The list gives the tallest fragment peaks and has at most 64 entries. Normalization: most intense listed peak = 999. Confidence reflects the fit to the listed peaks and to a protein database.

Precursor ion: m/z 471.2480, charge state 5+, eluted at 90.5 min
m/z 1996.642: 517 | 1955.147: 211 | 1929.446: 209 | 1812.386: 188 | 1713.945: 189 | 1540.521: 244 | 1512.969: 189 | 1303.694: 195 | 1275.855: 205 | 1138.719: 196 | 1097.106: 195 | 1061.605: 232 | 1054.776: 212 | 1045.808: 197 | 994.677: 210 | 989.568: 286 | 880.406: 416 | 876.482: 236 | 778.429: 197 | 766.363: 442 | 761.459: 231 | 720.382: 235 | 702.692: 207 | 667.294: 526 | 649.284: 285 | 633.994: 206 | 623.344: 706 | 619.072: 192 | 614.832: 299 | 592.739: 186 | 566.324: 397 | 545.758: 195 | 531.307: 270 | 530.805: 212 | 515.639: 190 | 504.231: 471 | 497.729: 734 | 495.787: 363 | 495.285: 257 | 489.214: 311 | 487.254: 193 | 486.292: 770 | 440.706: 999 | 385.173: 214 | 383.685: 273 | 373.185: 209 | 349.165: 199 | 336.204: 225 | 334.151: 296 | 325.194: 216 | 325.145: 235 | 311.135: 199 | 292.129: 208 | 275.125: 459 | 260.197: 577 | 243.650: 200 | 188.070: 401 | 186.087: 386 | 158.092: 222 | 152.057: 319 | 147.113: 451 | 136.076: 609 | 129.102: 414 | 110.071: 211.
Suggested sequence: HHQTYVNNLNAALDKFPELK
Match probability: 0.99
Close rivals: none in contention
Chemical formula: C106H162N30O31; Precursor error: +0.6 ppm; Bond coverage: 15 of 19; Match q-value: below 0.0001; Protein: Superoxide dismutase [Mn], mitochondrial (SODA, Q42684); Residues: 31-50; Organism: Chlamydomonas reinhardtii; Precursor neutral mass: 2351.204 Da; Order not fixed by the main ion series: Q3-T4, K15-F16, P17-E18
Peak annotations: 110.071: imm. H; 129.102: y1-H2O; 136.076: imm. Y; 147.113: y1; 158.092: NA-CO internal; 186.087: NA internal; 243.650: y4²⁺; 260.197: y2; 275.125: b2; 325.145: b5-H2O²⁺; 334.151: b5²⁺; 383.685: b6²⁺; 385.173: b3-H2O; 440.706: b7²⁺; 486.292: y4; 487.254: FPEL internal; 489.214: b8-NH3²⁺; 495.285: y8²⁺; 497.729: b8²⁺; 504.231: b4; 530.805: y9²⁺; 531.307: y9²⁺ M+1; 545.758: b9-NH3²⁺; 566.324: y10²⁺; 614.832: y11-NH3²⁺; 623.344: y11²⁺; 649.284: b5-H2O; 667.294: b5; 761.459: y6; 766.363: b6; 876.482: y7; 880.406: b7; 989.568: y8

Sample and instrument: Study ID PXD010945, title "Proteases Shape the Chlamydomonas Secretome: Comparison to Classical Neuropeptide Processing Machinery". The sample was taken from Chlamydomonas reinhardtii. Conditions of this sample: material: soluble secretome of mating gametes; extract: SDS-PAGE gel slice, tryptic digest. Cleavage enzyme: trypsin. Analysis was carried out on Orbitrap Fusion.